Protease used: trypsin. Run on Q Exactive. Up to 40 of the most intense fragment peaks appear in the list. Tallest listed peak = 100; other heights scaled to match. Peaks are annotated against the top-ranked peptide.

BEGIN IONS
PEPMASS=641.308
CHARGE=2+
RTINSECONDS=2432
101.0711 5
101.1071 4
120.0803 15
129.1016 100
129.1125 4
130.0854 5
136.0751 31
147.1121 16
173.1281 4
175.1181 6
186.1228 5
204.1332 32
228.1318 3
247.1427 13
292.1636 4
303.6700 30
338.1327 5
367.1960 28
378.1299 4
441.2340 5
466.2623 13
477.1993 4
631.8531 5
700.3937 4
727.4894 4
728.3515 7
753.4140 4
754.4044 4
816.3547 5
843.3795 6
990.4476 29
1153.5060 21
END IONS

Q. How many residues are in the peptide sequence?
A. Number of residues: 10.

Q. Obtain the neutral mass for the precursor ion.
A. Evaluating 2 × (m/z − 1.00728) gives 1280.601 Da.

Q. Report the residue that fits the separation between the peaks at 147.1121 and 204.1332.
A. The step is 57.0211; glycine (G) has residue mass 57.0215 and matches it.

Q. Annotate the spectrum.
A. a1 at 101.1071 | F immonium at 120.0803 | y1-H2O at 129.1016 | y1-NH3 at 130.0854 | Y immonium at 136.0751 | y1 at 147.1121 | y2-H2O at 186.1228 | y2 at 204.1332 | b2 at 292.1636 | y3 at 367.1960 | internal-DFD at 378.1299 | y4 at 466.2623 | y6 at 728.3515 | b6 at 816.3547 | y7 at 843.3795 | y8 at 990.4476 | y9 at 1153.5060

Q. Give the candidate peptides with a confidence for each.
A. KYFDFDVYGK - 99%